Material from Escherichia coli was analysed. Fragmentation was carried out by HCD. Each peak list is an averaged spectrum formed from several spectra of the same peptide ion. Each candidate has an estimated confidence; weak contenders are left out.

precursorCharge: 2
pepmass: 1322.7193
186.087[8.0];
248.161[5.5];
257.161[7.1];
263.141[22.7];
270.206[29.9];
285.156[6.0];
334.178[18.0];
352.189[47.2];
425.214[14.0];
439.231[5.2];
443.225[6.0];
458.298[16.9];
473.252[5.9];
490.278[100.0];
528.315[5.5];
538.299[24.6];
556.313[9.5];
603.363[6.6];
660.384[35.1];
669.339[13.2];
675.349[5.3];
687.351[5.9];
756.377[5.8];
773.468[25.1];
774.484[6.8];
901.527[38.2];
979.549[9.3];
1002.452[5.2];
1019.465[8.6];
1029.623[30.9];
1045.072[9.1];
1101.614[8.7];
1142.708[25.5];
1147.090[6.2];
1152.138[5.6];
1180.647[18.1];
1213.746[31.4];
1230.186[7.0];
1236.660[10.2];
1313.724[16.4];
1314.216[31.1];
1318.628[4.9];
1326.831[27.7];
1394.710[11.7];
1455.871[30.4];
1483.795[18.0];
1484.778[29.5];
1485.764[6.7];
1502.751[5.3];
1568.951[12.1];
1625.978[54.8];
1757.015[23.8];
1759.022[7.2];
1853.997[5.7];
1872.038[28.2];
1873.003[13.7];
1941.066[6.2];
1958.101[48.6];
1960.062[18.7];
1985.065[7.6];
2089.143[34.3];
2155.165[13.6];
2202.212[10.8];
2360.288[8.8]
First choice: GGAVGTLMSNMGLELALKQLGIPFAR
Probability correct: 0.99
Next best: none in contention
Calculated mass: 2643.4240 Da
Backbone bonds with an ion: 19 of 25
Protein match: Phosphoglucosamine mutase (glmM, P31120)
Order not shown by the fragments: G1-A3, S9-N10, P23-R26
Annotation:
  490.278 y4
  603.363 y5
  660.384 y6
  773.468 y7
  901.527 y8
  1029.623 y9
  1142.708 y10
  1213.746 y11
  1326.831 y12
  1455.871 y13
  1568.951 y14
  1625.978 y15
  1757.015 y16
  1958.101 y18
  979.549 y18^2
  2089.143 y19
  1045.072 y19^2
  2202.212 y20
  1101.614 y20^2
  1152.138 y21^2
  2360.288 y22
  1180.647 y22^2
  1230.186 y23^2
  186.087 b3
  285.156 b4
  443.225 b6
  556.313 b7
  687.351 b8
  1019.465 b11
  1318.628 b14
  1502.751 b16
  1985.065 b20
  2155.165 b22
  473.252 y4-NH3
  1941.066 y18-NH3
  425.214 b6-H2O
  538.299 b7-H2O
  669.339 b8-H2O
  756.377 b9-H2O
  257.161 a4
  528.315 a7
  1313.724 prec-H2O^2
  1314.216 prec-NH3^2
  774.484 y7 13C